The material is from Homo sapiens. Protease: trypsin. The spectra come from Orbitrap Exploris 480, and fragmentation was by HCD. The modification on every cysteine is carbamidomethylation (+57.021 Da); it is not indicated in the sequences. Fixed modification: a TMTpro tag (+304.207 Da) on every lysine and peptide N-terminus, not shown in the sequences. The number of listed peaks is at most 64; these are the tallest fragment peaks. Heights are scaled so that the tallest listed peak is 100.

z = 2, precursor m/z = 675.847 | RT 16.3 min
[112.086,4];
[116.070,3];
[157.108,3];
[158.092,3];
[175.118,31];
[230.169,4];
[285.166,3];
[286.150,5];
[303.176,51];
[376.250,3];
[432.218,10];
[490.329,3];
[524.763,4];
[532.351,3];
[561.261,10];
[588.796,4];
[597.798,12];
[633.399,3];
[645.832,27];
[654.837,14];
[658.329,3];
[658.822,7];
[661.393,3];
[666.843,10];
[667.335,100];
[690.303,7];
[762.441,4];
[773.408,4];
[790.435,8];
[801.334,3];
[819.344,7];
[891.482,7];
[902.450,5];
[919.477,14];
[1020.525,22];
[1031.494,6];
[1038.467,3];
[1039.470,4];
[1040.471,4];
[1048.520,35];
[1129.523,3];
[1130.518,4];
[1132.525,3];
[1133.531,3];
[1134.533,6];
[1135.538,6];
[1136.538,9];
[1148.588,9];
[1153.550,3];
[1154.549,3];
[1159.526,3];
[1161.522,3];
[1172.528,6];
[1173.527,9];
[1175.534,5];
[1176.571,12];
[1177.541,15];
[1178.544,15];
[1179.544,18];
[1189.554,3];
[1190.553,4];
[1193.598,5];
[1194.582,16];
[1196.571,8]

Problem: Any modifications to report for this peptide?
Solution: No reportable modification.

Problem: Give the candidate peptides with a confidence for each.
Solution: AREEEEQR
Chance of being right: 99%

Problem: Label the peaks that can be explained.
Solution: 112.09 [R-NH3 immonium], 157.11 [y1-H2O], 158.09 [y1-NH3], 175.12 [y1], 285.17 [y2-H2O], 286.15 [y2-NH3], 303.18 [y2], 376.25 [b1], 432.22 [y3], 524.76 [b6^2+], 532.35 [b2], 561.26 [y4], 588.80 [b7^2+], 633.40 [a3], 661.39 [b3], 666.84 [parent-H2O^2+], 667.34 [parent-NH3^2+], 690.30 [y5], 762.44 [a4], 773.41 [b4-NH3], 790.44 [b4], 801.33 [y6-H2O], 819.34 [y6], 891.48 [a5], 902.45 [b5-NH3], 919.48 [b5], 1020.53 [a6], 1031.49 [b6-NH3], 1048.52 [b6], 1148.59 [a7], 1176.57 [b7]

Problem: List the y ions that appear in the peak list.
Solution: y1, y2, y3, y4, y5 and y6.